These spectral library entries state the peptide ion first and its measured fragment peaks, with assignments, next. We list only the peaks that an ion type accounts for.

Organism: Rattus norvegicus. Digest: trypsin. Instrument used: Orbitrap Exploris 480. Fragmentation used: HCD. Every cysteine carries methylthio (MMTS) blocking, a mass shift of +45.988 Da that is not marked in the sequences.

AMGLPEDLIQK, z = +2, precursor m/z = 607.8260
mz 143.117 intensity 109 = GL-CO internal, mz 147.114 intensity 39 = y1, mz 171.113 intensity 32 = GL internal, mz 175.090 intensity 312 = a2, mz 189.069 intensity 27 = MG internal, mz 203.085 intensity 244 = b2,
mz 260.106 intensity 728 = b3, mz 275.170 intensity 50 = y2, mz 302.153 intensity 34 = MGL internal, mz 342.130 intensity 53 = PED internal, mz 345.195 intensity 255 = a4, mz 373.191 intensity 62 = b4,
mz 388.257 intensity 43 = y3, mz 421.735 intensity 212 = y7++, mz 455.212 intensity 148 = LPED internal, mz 478.283 intensity 35 = y8++, mz 501.342 intensity 37 = y4, mz 568.298 intensity 102 = PEDLI internal,
mz 616.361 intensity 53 = y5, mz 696.353 intensity 72 = PEDLIQ internal, mz 745.418 intensity 33 = y6, mz 825.432 intensity 27 = y7-NH3, mz 842.461 intensity 999 = y7, mz 1012.565 intensity 211 = y9
Confidence: 0.99

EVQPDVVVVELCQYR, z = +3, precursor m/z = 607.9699
mz 136.075 intensity 353 = imm. Y, mz 175.119 intensity 200 = y1, mz 201.123 intensity 677 = a2, mz 211.108 intensity 151 = b2-H2O, mz 213.087 intensity 170 = PD internal, mz 215.138 intensity 159 = EL-CO internal,
mz 229.118 intensity 559 = b2, mz 243.134 intensity 155 = EL internal, mz 312.155 intensity 396 = PDV internal, mz 338.183 intensity 130 = y2, mz 339.163 intensity 206 = b3-H2O, mz 356.147 intensity 115 = y5-NH3++,
mz 357.178 intensity 153 = b3, mz 411.223 intensity 344 = PDVV internal, mz 466.242 intensity 192 = y3, mz 510.292 intensity 223 = PDVVV internal, mz 615.237 intensity 937 = y4, mz 650.311 intensity 180 = b6-H2O,
mz 668.324 intensity 384 = b6, mz 728.318 intensity 787 = y5, mz 749.380 intensity 186 = b7-H2O, mz 767.391 intensity 546 = b7, mz 848.451 intensity 137 = b8-H2O, mz 857.364 intensity 999 = y6,
mz 866.459 intensity 243 = b8, mz 956.433 intensity 739 = y7, mz 1055.507 intensity 382 = y8
Confidence: 0.99

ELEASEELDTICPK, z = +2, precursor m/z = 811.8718
mz 129.102 intensity 160 = y1-H2O, mz 147.113 intensity 209 = y1, mz 201.087 intensity 269 = EA internal, mz 215.139 intensity 999 = a2, mz 217.082 intensity 79 = SE internal, mz 225.123 intensity 464 = b2-H2O,
mz 243.134 intensity 518 = b2, mz 244.165 intensity 506 = y2, mz 354.166 intensity 492 = b3-H2O, mz 372.177 intensity 300 = b3, mz 393.162 intensity 587 = y3, mz 506.248 intensity 103 = y4,
mz 512.235 intensity 103 = b5-H2O, mz 607.293 intensity 279 = y5, mz 722.320 intensity 354 = y6, mz 770.327 intensity 84 = b7-H2O, mz 835.405 intensity 364 = y7, mz 964.451 intensity 505 = y8,
mz 1093.491 intensity 410 = y9, mz 1251.559 intensity 619 = y11, mz 1362.585 intensity 79 = y12-H2O, mz 1363.579 intensity 118 = y12-NH3, mz 1380.605 intensity 405 = y12
Confidence: 0.99

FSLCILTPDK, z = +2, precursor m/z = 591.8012
mz 120.081 intensity 999 = imm. F, mz 129.102 intensity 88 = y1-H2O, mz 147.113 intensity 94 = y1, mz 173.129 intensity 73 = SL-CO internal, mz 187.145 intensity 50 = LT-CO internal, mz 197.128 intensity 90 = LT-H2O internal,
mz 199.180 intensity 64 = IL-CO internal, mz 201.123 intensity 69 = SL internal, mz 207.113 intensity 242 = a2, mz 215.139 intensity 76 = LT internal, mz 217.098 intensity 65 = b2-H2O, mz 227.176 intensity 42 = IL internal,
mz 235.095 intensity 102 = LC-CO internal, mz 235.108 intensity 139 = b2, mz 262.141 intensity 35 = y2, mz 263.088 intensity 150 = LC internal, mz 330.181 intensity 115 = b3-H2O, mz 341.181 intensity 36 = y3-H2O,
mz 359.192 intensity 416 = y3, mz 376.169 intensity 62 = LCI internal, mz 460.242 intensity 214 = y4, mz 573.327 intensity 146 = y5, mz 686.408 intensity 167 = y6, mz 835.403 intensity 345 = y7,
mz 948.486 intensity 213 = y8, mz 1035.519 intensity 173 = y9
Confidence: 0.99